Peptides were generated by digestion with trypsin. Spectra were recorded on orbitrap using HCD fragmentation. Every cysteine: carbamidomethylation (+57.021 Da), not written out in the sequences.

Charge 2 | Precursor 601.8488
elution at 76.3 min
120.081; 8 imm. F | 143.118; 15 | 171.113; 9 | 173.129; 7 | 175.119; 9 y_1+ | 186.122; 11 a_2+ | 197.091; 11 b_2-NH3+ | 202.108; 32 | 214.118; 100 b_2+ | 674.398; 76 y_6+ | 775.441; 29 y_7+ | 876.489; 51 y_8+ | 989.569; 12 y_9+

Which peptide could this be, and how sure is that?
VNLTTPALFAR (99%)

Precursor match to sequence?
The theoretical m/z is 601.8482, which gives an error of +0.9 ppm.

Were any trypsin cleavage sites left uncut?
It has none.

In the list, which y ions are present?
y1, y6, y7, y8 and y9.

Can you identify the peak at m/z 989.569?
The ion y_9+ gives the peak at m/z 989.569; it corresponds to the last 9 residues (LTTPALFAR), charge 1+.